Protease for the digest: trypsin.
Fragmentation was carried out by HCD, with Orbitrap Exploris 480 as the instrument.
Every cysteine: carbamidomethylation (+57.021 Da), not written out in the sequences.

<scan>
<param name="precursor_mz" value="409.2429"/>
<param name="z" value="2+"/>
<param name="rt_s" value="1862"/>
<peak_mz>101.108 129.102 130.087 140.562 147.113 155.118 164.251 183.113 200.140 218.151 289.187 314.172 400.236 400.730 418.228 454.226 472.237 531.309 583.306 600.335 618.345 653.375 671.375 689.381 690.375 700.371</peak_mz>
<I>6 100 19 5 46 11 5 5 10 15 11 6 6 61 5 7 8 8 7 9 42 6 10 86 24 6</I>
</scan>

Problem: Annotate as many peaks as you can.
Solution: a1 101.108, y1-H2O 129.102, y1-NH3 130.087, y1 147.113, b2-NH3 183.113, b2 200.140, y2 218.151, y3 289.187, internal LEA 314.172, precursor-H2O^2 400.236, precursor-NH3^2 400.730, y4 418.228, y5 531.309, b6-NH3 583.306, b6 600.335, y6 618.345, b7-H2O 653.375, b7 671.375, y7 689.381

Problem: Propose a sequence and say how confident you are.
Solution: KASLEAAK
Certainty: confident, 99%

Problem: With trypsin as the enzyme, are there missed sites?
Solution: missed=1; after K1.

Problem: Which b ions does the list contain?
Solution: b2, b6 and b7.

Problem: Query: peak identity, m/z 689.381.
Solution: The signal at m/z 689.381 corresponds to y7, namely the last 7 residues (ASLEAAK), charge 1+.

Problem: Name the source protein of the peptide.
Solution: Histone H1 (DW712_03100, A0A139KXV7, Bacteroides intestinalis), residues 50 to 57 (other genes whose proteins hold it: 1).